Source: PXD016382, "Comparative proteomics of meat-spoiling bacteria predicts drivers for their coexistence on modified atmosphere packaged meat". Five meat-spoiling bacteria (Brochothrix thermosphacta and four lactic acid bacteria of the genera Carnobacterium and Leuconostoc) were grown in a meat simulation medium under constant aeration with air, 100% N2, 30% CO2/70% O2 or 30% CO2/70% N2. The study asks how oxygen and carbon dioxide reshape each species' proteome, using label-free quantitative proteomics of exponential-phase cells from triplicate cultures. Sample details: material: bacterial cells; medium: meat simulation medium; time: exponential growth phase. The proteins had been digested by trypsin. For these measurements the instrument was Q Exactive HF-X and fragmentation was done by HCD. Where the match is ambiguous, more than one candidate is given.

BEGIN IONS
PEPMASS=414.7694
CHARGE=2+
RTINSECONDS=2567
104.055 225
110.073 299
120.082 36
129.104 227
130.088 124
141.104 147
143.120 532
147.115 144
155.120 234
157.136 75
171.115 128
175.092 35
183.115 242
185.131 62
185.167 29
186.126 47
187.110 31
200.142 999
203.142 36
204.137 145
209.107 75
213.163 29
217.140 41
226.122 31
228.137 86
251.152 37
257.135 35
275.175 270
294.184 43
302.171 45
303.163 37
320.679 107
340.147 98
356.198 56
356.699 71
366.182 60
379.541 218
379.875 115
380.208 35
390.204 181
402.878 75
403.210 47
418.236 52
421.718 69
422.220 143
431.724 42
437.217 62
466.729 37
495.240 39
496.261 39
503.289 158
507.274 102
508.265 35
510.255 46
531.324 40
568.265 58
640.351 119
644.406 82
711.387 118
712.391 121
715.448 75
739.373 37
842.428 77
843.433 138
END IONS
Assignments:
y1 +K: 147.115
y4 +AAE: 418.236
y5 +L: 531.324
y6 +L: 644.406
y7 +A: 715.448
b2 +IA: 185.131
y1-H2O: 129.104
y1-NH3: 130.088
a2: 157.136
Hits:
1) IALLAAEK, probability 90%
Precursor mass error: +15.2 ppm
Share of listed intensity explained: 12%
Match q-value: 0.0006
Source protein: Hydroxyethylthiazole kinase (thiM, A0ABM9V7E1)
Protein's organism: Leuconostoc gasicomitatum
Observed mass: 827.524 Da
Residues the ladder does not order: A5-E7